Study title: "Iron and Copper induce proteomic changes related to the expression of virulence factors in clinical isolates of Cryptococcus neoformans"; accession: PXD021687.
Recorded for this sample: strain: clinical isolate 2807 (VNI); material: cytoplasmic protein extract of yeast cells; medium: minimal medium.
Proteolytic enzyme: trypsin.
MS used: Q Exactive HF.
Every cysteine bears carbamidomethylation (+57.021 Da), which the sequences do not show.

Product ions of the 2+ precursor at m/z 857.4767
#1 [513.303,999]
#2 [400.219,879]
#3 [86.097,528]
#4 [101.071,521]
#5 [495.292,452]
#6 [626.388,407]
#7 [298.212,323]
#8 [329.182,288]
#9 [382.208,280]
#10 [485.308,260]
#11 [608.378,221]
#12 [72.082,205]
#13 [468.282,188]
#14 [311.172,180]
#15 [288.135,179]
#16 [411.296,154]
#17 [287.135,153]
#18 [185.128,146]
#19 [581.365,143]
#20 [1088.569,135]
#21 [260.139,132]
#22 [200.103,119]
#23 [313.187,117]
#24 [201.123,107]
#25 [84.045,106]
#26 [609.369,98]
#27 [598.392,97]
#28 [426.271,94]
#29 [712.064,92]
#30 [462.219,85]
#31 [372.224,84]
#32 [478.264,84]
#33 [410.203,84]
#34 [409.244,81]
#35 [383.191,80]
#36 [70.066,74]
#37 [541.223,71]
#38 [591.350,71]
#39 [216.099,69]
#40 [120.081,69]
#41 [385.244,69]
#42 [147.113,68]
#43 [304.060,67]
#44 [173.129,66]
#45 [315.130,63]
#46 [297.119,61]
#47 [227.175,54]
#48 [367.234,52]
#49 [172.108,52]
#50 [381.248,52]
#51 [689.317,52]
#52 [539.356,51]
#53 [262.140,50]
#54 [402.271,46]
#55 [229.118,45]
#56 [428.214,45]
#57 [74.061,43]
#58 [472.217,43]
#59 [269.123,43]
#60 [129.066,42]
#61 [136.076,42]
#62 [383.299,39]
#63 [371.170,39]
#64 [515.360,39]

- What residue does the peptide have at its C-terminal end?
  Lysine (K)

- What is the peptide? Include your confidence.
  LSQALLPAIMTLAEDK
Estimated confidence: 99%

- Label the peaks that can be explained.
  70.066: P immonium
74.061: T immonium
84.045: E-18 immonium
86.097: L/I immonium
101.071: Q immonium
147.113: y1
172.108: int(QA-28)
173.129: a2
185.128: int(AL)
200.103: int(QA)
201.123: b2
216.099: int(SQ)
227.175: int(LL)
262.140: y2
269.123: int(SQA-18)
287.135: int(SQA)
298.212: int(ALL)
311.172: b3-18
313.187: int(QAL)
329.182: b3
372.224: a4
382.208: b4-18
383.191: b4-17
400.219: b4
426.271: int(QALL)
462.219: y4
485.308: a5
495.292: b5-18
513.303: b5
598.392: a6
608.378: b6-18
626.388: b6
1088.569: y10